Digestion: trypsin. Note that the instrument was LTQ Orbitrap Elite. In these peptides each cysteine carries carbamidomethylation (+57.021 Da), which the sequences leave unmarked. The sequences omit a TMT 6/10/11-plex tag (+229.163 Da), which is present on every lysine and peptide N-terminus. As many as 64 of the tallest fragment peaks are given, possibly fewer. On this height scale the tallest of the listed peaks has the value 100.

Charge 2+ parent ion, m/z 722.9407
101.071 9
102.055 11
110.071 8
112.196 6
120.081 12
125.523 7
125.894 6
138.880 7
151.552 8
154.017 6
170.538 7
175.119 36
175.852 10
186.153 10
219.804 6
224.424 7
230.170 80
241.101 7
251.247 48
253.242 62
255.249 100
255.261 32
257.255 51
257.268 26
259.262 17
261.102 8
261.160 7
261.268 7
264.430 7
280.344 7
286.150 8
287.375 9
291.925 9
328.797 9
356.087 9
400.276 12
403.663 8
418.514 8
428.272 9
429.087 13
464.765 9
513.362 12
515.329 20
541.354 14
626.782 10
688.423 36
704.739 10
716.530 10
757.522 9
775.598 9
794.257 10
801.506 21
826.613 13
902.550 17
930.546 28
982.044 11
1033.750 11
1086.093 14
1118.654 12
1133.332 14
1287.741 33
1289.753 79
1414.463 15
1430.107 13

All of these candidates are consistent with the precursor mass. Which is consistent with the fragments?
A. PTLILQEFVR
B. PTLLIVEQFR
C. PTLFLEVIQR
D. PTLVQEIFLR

C. Tally of matched b and y ions: 4 for A, 4 for B, 8 for C and 4 for D.

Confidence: 99%
Annotated peaks: immonium Q = 101.07, immonium E = 102.06, immonium F = 120.08, y1 = 175.12, intact tag = 230.17, y2-NH3 = 286.15, a2 = 400.28, b2 = 428.27, a3 = 513.36, y4 = 515.33, b3 = 541.35, b4 = 688.42, b5 = 801.51, a6 = 902.55, b6 = 930.55, y9 = 1118.65